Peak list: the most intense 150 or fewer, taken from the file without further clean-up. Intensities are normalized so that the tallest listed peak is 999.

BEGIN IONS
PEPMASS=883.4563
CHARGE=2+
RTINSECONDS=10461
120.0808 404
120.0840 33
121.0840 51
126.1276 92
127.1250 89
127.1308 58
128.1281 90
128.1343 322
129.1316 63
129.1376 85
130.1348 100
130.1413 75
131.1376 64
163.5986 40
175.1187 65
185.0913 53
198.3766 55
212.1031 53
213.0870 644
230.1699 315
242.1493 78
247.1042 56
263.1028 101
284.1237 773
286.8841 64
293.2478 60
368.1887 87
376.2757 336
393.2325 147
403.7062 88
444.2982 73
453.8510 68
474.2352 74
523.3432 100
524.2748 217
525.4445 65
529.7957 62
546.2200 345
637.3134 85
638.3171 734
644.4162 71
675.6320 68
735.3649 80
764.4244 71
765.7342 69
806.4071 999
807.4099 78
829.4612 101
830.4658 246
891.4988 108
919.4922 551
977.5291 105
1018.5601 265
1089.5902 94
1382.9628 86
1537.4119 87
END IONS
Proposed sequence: [+229.1629]-YMNPAIVAPDAFDI [confident]
Modified residues: a TMT 6/10/11-plex tag on the N-terminus
Theoretical neutral mass: 1764.8959 Da
Intensity explained: 75%
Bonds covered: 8 of 13
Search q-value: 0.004
Taxon: Homo sapiens
Termini: one end was not made by the enzyme
Stretches of unproven order: P9-I14
Annotation:
mz,ion
806.4071,b_5
284.1237,int. APD
638.3171,b_3
213.0870,int. PD
919.4922,b_6
120.0808,imm(F)
546.2200,int. PDAFD
128.1343,reporter ion
230.1699,intact tag
1018.5601,b_7
524.2748,b_2
393.2325,b_1
891.4988,a_6
263.1028,int. FD
130.1348,reporter ion
1089.5902,b_8
126.1276,reporter ion
128.1281,reporter ion
127.1250,reporter ion
129.1376,reporter ion
735.3649,b_4
807.4099,b_5 iso1
130.1413,reporter ion
131.1376,reporter ion
129.1316,reporter ion
127.1308,reporter ion
185.0913,int. PD-CO
212.1031,int. NP
121.0840,imm(F) iso1

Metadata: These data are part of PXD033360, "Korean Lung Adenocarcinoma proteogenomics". The material is from Homo sapiens. Conditions of this sample: material: lung tissue; clinical group: never-smoker lung adenocarcinoma without EGFR or ALK alteration; extract: tryptic peptides, high-pH reversed-phase fraction, global proteome; fraction: 12. The digestion used trypsin. Spectra were recorded on Q Exactive using HCD fragmentation.